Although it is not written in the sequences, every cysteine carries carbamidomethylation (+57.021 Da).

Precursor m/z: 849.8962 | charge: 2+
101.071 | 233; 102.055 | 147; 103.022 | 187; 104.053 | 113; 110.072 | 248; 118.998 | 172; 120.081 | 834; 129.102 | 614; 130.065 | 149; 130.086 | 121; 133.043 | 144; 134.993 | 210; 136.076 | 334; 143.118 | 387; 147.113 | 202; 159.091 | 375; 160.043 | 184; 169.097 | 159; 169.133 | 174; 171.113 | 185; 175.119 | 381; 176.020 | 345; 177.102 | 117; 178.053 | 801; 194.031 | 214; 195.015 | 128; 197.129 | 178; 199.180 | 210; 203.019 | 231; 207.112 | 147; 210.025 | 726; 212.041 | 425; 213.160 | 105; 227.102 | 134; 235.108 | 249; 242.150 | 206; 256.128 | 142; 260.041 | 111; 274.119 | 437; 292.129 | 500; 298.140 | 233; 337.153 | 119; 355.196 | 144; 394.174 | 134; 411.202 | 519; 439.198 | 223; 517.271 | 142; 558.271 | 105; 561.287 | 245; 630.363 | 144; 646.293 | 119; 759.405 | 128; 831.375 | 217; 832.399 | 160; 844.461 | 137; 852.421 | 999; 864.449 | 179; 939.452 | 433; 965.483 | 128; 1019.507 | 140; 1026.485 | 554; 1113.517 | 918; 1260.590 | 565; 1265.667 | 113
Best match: FSGFFSSSPSTSAFSR (high)
Modifications: none
Calculated monoisotopic mass: 1697.7686 Da
Precursor error: +5.5 ppm
Cleavages seen: 8 of 15
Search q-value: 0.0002
Protein match: Pleckstrin homology domain-containing family G member 5 (Plekhg5, Q66T02)
Protein positions: 319-334
Neutral mass: 1697.778 Da
Residues whose order the peaks leave open: F1-S2, P9-S15
Matched peaks: 120.081 imm(F), 175.119 y1, 207.112 a2, 235.108 b2, 274.119 b3-H2O, 292.129 b3, 411.202 a4, 439.198 b4, 852.421 y8, 939.452 y9, 1026.485 y10, 1113.517 y11, 1260.590 y12

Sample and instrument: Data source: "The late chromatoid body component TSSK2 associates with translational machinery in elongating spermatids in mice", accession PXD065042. In terms of species, the sample is from Mus musculus. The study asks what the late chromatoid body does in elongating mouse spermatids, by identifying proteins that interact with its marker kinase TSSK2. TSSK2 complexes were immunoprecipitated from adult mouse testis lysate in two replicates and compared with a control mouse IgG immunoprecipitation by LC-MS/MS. The digestion used trypsin. Instrument: Q Exactive HF, HCD.